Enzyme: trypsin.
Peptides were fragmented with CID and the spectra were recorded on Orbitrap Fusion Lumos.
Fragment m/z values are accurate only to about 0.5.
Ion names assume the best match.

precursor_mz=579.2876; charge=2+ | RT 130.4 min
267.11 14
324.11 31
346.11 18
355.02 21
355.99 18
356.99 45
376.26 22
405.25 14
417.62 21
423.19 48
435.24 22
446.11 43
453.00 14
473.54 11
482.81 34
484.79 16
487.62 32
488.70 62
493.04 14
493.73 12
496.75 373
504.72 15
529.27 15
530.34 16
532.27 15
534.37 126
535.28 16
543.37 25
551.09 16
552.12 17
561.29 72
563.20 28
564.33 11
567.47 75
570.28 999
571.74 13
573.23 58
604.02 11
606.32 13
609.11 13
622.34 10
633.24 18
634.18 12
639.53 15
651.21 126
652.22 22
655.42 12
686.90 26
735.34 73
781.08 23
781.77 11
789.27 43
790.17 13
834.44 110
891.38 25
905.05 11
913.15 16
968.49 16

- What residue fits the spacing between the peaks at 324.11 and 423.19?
  A residue mass of 99.07, that of valine (V), matches the observed gap of 99.08.

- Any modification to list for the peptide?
  Yes, a TMT 6/10/11-plex tag on the N-terminus and oxidation on M1.

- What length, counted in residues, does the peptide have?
  Residues: 9.

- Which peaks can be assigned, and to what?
  y3: 324.11
y4: 423.19
b5: 735.34
b6: 834.44
b7: 891.38
y5-H2O: 534.37
b2-H2O: 446.11
prec-H2O++: 570.28

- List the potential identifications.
  * [TMT6plex]-M[Oxidation]SAAEVGTF (0.99)